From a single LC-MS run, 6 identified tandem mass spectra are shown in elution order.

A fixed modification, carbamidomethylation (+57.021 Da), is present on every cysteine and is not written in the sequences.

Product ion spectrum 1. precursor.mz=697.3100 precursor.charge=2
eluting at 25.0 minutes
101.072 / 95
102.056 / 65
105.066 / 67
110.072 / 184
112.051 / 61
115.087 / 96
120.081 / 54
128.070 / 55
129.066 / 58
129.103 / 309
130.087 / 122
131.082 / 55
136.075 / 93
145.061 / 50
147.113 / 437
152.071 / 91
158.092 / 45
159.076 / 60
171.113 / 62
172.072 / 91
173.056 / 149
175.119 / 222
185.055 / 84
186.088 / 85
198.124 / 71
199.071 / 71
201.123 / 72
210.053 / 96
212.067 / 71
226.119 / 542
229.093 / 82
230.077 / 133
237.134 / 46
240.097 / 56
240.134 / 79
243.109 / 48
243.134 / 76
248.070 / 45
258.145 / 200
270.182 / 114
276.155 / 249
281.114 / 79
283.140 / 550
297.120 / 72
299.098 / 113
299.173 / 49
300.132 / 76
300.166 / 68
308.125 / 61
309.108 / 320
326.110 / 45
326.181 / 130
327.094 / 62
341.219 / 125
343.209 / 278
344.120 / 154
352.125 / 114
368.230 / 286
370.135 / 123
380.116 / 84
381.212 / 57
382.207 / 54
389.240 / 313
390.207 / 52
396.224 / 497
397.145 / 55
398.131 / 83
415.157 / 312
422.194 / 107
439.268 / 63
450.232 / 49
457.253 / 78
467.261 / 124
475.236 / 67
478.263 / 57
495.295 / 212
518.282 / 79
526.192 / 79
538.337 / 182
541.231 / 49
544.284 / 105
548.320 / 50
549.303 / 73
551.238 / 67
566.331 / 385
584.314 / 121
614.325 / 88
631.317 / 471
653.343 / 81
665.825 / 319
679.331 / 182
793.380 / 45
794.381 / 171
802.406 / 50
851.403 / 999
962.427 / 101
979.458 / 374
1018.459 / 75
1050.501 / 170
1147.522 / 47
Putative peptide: DGGNAQGYSSNPRA
Chance of being right: 99%
Modified residues: none
Chemical formula: C55H84N20O23
Bond coverage: 10 of 13
Protein match: Amiloride-sensitive sodium channel (del-6, Q8MPW0)
Residues: 564-577
Interpreted peaks: 343.21 (y3) | 457.25 (y4) | 544.28 (y5) | 631.32 (y6) | 794.38 (y7) | 851.40 (y8) | 979.46 (y9) | 1050.50 (y10) | 173.06 (b2) | 230.08 (b3) | 344.12 (b4) | 415.16 (b5) | 326.18 (y3-NH3) | 962.43 (y9-NH3) | 1147.52 (y11-NH3) | 212.07 (b3-H2O) | 326.11 (b4-H2O) | 327.09 (b4-NH3) | 397.15 (b5-H2O) | 398.13 (b5-NH3) | 526.19 (b6-NH3) | 145.06 (a2) | 229.09 (int(GGN)) | 243.11 (int(GNA)) | 300.13 (int(GGNA)) | 308.13 (int(GYS)) | 101.07 (Q immonium) | 136.08 (Y immonium)

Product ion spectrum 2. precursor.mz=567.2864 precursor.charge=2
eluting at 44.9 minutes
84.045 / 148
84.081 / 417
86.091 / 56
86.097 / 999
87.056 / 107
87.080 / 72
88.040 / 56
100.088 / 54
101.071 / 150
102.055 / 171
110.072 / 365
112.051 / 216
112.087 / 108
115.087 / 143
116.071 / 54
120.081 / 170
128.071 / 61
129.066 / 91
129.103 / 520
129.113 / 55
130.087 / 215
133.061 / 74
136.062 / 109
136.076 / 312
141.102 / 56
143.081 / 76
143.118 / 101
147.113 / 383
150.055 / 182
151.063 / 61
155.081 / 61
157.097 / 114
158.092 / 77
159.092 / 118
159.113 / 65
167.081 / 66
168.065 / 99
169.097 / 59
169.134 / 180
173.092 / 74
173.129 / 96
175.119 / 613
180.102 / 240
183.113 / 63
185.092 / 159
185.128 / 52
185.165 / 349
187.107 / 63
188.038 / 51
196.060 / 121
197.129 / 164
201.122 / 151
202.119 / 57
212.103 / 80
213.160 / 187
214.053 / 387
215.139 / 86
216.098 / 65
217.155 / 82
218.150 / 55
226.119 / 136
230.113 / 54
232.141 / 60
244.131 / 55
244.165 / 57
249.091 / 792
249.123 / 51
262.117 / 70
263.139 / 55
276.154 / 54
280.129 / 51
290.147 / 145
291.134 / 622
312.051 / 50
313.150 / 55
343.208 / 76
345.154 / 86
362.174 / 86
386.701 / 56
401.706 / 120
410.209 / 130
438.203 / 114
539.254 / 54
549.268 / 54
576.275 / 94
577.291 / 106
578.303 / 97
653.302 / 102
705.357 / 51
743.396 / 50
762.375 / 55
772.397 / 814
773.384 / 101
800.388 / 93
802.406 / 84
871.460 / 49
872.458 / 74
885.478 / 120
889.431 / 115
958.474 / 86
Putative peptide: TM(ox)IPVSENAR
Chance of being right: 90%
Modified residues: oxidation on M2
Chemical formula: C46H80N14O17S
Bond coverage: 4 of 9
Protein match: Mitotic chromosome and X-chromosome-associated protein mix-1 (mix-1, Q09591)
Residues: 581-590
Interpreted peaks: 175.12 (y1) | 576.28 (y5) | 772.40 (y7) | 386.70 (y7²⁺) | 885.48 (y8) | 249.09 (b2) | 362.17 (b3) | 158.09 (y1-NH3) | 280.13 (y5-NH3²⁺) | 185.09 (b2-CH4SO) | 84.05 (E-H2O immonium) | 86.10 (L/I immonium) | 87.06 (N immonium) | 102.06 (E immonium) | 112.09 (R-NH3 immonium) | 129.11 (R immonium)

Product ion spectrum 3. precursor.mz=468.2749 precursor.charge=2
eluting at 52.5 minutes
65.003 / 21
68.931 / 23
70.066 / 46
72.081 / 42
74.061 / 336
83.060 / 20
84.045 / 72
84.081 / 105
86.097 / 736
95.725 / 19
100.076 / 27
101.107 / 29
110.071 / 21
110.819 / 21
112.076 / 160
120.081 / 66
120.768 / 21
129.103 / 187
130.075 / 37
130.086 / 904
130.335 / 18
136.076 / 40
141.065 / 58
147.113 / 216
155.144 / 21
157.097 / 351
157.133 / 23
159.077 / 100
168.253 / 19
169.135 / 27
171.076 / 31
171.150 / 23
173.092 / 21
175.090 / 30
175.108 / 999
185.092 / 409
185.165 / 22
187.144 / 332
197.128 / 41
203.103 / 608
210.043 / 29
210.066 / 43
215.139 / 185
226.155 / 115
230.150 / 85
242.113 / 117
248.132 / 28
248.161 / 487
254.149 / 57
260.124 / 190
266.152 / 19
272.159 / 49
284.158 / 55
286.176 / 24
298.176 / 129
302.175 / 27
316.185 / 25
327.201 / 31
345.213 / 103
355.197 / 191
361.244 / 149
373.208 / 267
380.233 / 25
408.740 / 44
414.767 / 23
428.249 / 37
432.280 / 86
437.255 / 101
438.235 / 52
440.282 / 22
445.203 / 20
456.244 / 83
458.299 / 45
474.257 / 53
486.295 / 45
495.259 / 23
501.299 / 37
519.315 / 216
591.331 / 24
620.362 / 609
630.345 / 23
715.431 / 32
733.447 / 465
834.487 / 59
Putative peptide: TTLTSAITK
Chance of being right: 99%
Modified residues: none
Chemical formula: C40H74N10O15
Bond coverage: 8 of 8
Interpreted peaks: 147.11 (y1) | 248.16 (y2) | 361.24 (y3) | 432.28 (y4) | 519.32 (y5) | 620.36 (y6) | 733.45 (y7) | 834.49 (y8) | 203.10 (b2) | 316.19 (b3) | 129.10 (y1-H2O) | 130.09 (y1-NH3) | 230.15 (y2-H2O) | 501.30 (y5-H2O) | 715.43 (y7-H2O) | 408.74 (y8-H2O²⁺) | 185.09 (b2-H2O) | 298.18 (b3-H2O) | 74.06 (a1) | 175.11 (a2) | 141.07 (int(SA-H2O)) | 159.08 (int(SA)) | 187.14 (int(TL-CO)) | 197.13 (int(TL-H2O)) | 215.14 (int(TL)) | 242.11 (int(TSA-H2O)) | 254.15 (int(SAI-H2O)) | 260.12 (int(TSA)) | 272.16 (int(SAI)) | 286.18 (int(AIT)) | 373.21 (int(LTSA)) | 84.08 (K-NH3 immonium) | 86.10 (L/I immonium) | 101.11 (K immonium)

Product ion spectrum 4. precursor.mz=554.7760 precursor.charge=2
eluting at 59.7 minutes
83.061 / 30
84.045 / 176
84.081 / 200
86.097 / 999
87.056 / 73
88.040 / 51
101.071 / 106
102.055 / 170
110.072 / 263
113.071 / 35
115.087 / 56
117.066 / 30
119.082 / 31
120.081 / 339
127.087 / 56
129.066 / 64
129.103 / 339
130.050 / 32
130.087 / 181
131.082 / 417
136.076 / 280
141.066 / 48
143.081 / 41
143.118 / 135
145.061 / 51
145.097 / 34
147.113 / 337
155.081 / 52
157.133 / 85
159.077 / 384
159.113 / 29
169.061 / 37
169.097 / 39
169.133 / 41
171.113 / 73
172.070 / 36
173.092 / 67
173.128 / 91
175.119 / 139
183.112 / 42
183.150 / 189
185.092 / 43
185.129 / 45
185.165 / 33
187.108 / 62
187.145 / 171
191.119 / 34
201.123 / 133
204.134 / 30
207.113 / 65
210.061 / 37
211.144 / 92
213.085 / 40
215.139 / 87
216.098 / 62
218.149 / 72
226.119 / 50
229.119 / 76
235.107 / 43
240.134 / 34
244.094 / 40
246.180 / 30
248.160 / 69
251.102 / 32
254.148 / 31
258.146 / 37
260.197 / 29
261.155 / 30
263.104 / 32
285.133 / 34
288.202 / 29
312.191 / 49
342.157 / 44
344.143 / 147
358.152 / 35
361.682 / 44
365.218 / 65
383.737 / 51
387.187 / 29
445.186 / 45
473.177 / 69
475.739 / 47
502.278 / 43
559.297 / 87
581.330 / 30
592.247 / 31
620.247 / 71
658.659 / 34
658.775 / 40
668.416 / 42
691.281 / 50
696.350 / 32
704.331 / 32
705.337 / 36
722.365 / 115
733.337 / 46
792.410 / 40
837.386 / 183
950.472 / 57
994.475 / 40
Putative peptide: SALDYGHFAK
Chance of being right: 99%
Modified residues: none
Chemical formula: C51H73N13O15
Bond coverage: 8 of 9
Protein match: Probable amino acid transporter skat-1 (skat-1, P34479)
Residues: 102-111
Interpreted peaks: 147.11 (y1) | 218.15 (y2) | 365.22 (y3) | 502.28 (y4) | 559.30 (y5) | 722.37 (y6) | 361.68 (y6²⁺) | 837.39 (y7) | 950.47 (y8) | 475.74 (y8²⁺) | 159.08 (b2) | 387.19 (b4) | 129.10 (y1-H2O) | 130.09 (y1-NH3) | 201.12 (y2-NH3) | 705.34 (y6-NH3) | 141.07 (b2-H2O) | 254.15 (b3-H2O) | 131.08 (a2) | 157.13 (int(AL-CO)) | 185.13 (int(AL)) | 229.12 (int(LD)) | 285.13 (int(HF)) | 342.16 (int(GHF)) | 358.15 (int(YGH)) | 473.18 (int(DYGH)) | 84.08 (K-NH3 immonium) | 86.10 (L/I immonium) | 88.04 (D immonium) | 110.07 (H immonium) | 120.08 (F immonium) | 136.08 (Y immonium)

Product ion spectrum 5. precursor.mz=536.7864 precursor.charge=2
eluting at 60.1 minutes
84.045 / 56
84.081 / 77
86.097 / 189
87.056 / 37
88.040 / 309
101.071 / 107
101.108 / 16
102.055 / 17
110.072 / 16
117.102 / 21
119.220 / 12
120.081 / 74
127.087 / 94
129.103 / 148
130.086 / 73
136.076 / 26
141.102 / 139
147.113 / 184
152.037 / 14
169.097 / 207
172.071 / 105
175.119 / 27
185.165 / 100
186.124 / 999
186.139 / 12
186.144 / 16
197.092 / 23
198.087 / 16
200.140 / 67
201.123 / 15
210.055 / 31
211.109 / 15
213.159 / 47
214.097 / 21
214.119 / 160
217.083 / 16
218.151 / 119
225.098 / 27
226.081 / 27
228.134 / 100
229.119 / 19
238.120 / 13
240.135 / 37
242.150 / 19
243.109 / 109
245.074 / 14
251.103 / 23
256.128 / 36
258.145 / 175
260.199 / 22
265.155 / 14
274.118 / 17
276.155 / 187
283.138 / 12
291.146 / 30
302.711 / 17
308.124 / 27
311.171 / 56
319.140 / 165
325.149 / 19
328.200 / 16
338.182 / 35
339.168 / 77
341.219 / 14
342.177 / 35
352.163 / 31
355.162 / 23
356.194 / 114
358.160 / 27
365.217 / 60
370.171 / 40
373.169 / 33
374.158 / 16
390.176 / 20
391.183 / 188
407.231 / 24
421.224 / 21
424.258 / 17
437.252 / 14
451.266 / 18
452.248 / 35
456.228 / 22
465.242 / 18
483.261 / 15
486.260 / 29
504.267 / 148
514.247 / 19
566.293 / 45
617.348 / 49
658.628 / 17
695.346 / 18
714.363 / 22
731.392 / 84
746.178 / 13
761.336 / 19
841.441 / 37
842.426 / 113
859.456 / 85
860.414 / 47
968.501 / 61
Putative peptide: NVQNIIDEK
Chance of being right: 99%
Modified residues: none
Chemical formula: C45H77N13O17
Bond coverage: 7 of 8
Protein match: Reticulon-like protein (ret-1, G5EDI2)
Residues: 3278-3286
Interpreted peaks: 147.11 (y1) | 276.16 (y2) | 391.18 (y3) | 504.27 (y4) | 617.35 (y5) | 731.39 (y6) | 859.46 (y7) | 214.12 (b2) | 342.18 (b3) | 129.10 (y1-H2O) | 130.09 (y1-NH3) | 258.15 (y2-H2O) | 373.17 (y3-H2O) | 374.16 (y3-NH3) | 486.26 (y4-H2O) | 714.36 (y6-NH3) | 841.44 (y7-H2O) | 842.43 (y7-NH3) | 421.22 (y7-H2O²⁺) | 197.09 (b2-NH3) | 325.15 (b3-NH3) | 87.06 (a1) | 186.12 (a2) | 200.14 (int(VQ-CO)) | 201.12 (int(ID-CO)) | 228.13 (int(VQ)) | 229.12 (int(ID)) | 243.11 (int(QN)) | 341.22 (int(NII)) | 356.19 (int(QNI)) | 358.16 (int(IDE)) | 84.05 (E-H2O immonium) | 84.08 (K-NH3 immonium) | 86.10 (L/I immonium) | 88.04 (D immonium) | 101.07 (Q immonium) | 101.11 (K immonium) | 102.06 (E immonium)

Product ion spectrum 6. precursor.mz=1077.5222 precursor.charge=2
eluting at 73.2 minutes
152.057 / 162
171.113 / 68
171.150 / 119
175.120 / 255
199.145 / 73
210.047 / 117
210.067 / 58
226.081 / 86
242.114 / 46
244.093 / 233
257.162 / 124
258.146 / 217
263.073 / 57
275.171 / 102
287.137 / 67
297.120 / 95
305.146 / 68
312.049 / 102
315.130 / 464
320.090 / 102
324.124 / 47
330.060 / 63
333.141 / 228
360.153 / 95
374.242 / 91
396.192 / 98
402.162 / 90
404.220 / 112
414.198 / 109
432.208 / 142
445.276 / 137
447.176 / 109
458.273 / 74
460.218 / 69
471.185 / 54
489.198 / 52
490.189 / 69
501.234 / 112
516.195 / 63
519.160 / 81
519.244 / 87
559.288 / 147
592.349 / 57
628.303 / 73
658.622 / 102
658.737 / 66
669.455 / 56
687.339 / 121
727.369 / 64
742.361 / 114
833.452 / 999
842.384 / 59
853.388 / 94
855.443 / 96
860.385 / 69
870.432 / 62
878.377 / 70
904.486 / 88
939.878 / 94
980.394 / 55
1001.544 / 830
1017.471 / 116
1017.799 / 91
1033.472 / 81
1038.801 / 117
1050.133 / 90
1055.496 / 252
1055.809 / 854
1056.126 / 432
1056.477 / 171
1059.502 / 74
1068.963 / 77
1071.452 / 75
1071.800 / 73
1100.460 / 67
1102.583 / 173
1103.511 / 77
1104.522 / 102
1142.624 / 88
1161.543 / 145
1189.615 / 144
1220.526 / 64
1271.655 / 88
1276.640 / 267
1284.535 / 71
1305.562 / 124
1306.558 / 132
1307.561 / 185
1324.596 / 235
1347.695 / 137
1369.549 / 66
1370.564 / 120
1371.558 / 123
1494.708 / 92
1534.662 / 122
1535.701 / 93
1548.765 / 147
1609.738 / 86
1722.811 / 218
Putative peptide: SSSAVSSSNASSTPAPGSFAVQK
Chance of being right: 99%
Modified residues: none
Chemical formula: C89H144N26O36
Bond coverage: 15 of 22
Protein match: Spliceosome associated factor 3, U4/U6 recycling protein (sart-3, Q17430)
Residues: 562-584
Interpreted peaks: 275.17 (y2) | 374.24 (y3) | 445.28 (y4) | 592.35 (y5) | 833.45 (y8) | 904.49 (y9) | 1001.54 (y10) | 1102.58 (y11) | 1189.62 (y12) | 1276.64 (y13) | 1347.70 (y14) | 1548.77 (y16) | 1722.81 (y18) | 333.14 (b4) | 432.21 (b5) | 519.24 (b6) | 878.38 (b10) | 257.16 (y2-H2O) | 258.15 (y2-NH3) | 853.39 (y18-NH3²⁺) | 244.09 (b3-H2O) | 315.13 (b4-H2O) | 414.20 (b5-H2O) | 501.23 (b6-H2O) | 860.39 (b10-H2O) | 305.15 (a4) | 242.11 (int(PGS)) | 360.15 (int(SSNA)) | 460.22 (int(PGSFA)) | 559.29 (int(PGSFAV))

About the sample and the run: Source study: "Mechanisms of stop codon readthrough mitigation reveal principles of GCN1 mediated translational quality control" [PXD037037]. The study covers Caenorhabditis elegans and Homo sapiens. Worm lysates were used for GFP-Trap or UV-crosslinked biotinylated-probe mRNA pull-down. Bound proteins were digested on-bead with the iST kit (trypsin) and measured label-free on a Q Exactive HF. The protease here was trypsin. MS/MS on Q Exactive HF, fragmentation by HCD.